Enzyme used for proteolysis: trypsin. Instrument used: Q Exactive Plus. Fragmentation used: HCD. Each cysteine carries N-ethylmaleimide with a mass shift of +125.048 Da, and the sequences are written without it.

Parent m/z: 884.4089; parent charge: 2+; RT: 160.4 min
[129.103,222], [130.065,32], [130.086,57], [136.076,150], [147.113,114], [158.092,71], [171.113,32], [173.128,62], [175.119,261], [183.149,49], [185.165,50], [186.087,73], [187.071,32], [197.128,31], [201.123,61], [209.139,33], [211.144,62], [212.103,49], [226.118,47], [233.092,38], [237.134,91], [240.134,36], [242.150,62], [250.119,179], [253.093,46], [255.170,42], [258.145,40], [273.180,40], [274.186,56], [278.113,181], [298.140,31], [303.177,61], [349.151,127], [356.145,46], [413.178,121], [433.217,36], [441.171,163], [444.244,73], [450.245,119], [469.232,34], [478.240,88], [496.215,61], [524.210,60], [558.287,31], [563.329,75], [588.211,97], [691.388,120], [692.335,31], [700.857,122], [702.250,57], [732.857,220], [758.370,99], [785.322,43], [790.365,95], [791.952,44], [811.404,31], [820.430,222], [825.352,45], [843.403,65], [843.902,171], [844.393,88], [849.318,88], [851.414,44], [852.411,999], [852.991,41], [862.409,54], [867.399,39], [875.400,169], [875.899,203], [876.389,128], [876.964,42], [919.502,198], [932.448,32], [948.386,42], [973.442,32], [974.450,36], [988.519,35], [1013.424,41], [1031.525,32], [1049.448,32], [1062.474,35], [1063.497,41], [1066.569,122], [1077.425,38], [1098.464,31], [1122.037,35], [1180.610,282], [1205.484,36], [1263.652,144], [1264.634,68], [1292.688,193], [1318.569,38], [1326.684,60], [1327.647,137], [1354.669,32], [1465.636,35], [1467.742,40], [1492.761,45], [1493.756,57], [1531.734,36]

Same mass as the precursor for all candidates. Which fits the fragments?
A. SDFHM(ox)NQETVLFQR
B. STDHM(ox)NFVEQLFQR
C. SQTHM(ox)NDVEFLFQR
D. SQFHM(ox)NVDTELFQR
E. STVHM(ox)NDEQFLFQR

Option B, STDHM(ox)NFVEQLFQR.

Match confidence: very strong, 99%
Peak assignments: 158.092 -> y1-NH3, 175.119 -> y1, 303.177 -> y2, 413.178 -> a4, 433.217 -> y3-NH3, 441.171 -> b4, 450.245 -> y3, 524.210 -> b5-CH4SO, 563.329 -> y4, 588.211 -> b5, 691.388 -> y5, 700.857 -> y11-CH4SO^2, 702.250 -> b6, 732.857 -> y11^2, 758.370 -> y12-CH4SO^2, 785.322 -> b7-CH4SO, 790.365 -> y12^2, 820.430 -> y6, 849.318 -> b7, 852.411 -> precursor-CH4SO^2, 875.400 -> precursor-H2O^2, 875.899 -> precursor-NH3^2, 919.502 -> y7, 948.386 -> b8, 1013.424 -> b9-CH4SO, 1066.569 -> y8, 1077.425 -> b9, 1180.610 -> y9, 1205.484 -> b10, 1263.652 -> y10-CH4SO, 1318.569 -> b11, 1327.647 -> y10, 1465.636 -> b12